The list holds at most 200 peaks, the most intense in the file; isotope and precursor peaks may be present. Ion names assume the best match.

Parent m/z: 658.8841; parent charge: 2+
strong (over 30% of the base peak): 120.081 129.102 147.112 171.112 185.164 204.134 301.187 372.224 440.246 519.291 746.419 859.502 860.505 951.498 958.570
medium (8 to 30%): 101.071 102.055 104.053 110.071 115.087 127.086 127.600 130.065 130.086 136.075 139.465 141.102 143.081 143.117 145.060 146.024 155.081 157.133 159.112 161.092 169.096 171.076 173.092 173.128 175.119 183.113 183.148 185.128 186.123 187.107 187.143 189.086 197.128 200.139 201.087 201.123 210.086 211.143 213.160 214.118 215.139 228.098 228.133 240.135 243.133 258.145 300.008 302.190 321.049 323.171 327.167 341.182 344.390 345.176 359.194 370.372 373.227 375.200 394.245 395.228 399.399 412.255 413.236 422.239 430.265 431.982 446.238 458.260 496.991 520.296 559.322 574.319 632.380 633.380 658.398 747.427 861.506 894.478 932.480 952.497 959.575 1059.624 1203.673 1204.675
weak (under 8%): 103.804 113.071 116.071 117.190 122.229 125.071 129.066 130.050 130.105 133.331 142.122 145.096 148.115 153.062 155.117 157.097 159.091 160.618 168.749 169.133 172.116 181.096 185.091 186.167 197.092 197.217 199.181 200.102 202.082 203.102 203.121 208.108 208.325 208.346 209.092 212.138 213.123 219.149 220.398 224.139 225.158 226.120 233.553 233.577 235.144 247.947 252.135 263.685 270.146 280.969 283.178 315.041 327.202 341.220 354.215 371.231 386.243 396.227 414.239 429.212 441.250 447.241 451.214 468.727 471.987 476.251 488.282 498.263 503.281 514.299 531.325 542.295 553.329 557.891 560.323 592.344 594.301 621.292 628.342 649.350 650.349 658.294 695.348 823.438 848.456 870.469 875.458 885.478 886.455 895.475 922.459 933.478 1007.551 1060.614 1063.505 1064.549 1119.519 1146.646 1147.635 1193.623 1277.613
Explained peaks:
m/z 147.112: y_1 +K
m/z 204.134: y_2 +G
m/z 301.187: y_3 +P
m/z 372.224: y_4 +A
m/z 519.291: y_5 +F
m/z 632.380: y_6 +L
m/z 746.419: y_7 +N
m/z 859.502: y_8 +I
m/z 958.570: y_9 +V
m/z 1059.624: y_10 +T
m/z 1146.646: y_11 +S
m/z 1203.673: y_12 +G
m/z 171.112: b_2 +LG
m/z 258.145: b_3 +S
m/z 359.194: b_4 +T
m/z 458.260: b_5 +V
m/z 129.102: y_1-H2O
m/z 130.086: y_1-NH3
m/z 186.123: y_2-H2O
m/z 187.107: y_2-NH3
m/z 283.178: y_3-H2O
m/z 354.215: y_4-H2O
m/z 240.135: b_3-H2O
m/z 341.182: b_4-H2O
m/z 440.246: b_5-H2O
m/z 553.329: b_6-H2O
m/z 143.117: a_2
m/z 430.265: a_5
m/z 127.086: internal PG-CO
m/z 141.102: internal AP-CO
m/z 145.060: internal GS
m/z 155.081: internal PG
m/z 161.092: internal ST-CO
m/z 169.096: internal AP
m/z 171.076: internal ST-H2O
m/z 173.128: internal TV-CO
m/z 183.113: internal TV-H2O
m/z 185.164: internal VI-CO
m/z 189.086: internal ST
m/z 200.139: internal IN-CO
m/z 201.123: internal TV
m/z 213.160: internal VI
m/z 226.120: internal APG
m/z 228.133: internal IN
m/z 327.202: internal VIN
m/z 341.220: internal INL
m/z 345.176: internal GSTV
m/z 375.200: internal NLF
m/z 446.238: internal NLFA
m/z 120.081: imm F
m/z 148.115: y_1 isotope
m/z 172.116: b_2 isotope
m/z 186.167: internal VI-CO isotope
m/z 302.190: y_3 isotope
m/z 373.227: y_4 isotope
m/z 441.250: b_5-H2O isotope
m/z 447.241: internal NLFA isotope
m/z 520.296: y_5 isotope
m/z 633.380: y_6 isotope
m/z 747.427: y_7 isotope
m/z 860.505: y_8 isotope
m/z 861.506: y_8 2nd isotope
m/z 959.575: y_9 isotope
m/z 1204.675: y_12 isotope
Best match: LGSTVINLFAPGK - firm
Modifications: none; Precursor error: +2.8 ppm; Explained intensity: 57%; Bonds covered: 12 of 12; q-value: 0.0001

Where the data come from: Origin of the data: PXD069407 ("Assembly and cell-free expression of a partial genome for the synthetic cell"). Sample details: material: cell-free expression reaction (PURE system); time: 16 h at 37 °C; extract: tryptic digest. Proteolysis was carried out with trypsin. MS/MS acquired on Q Exactive.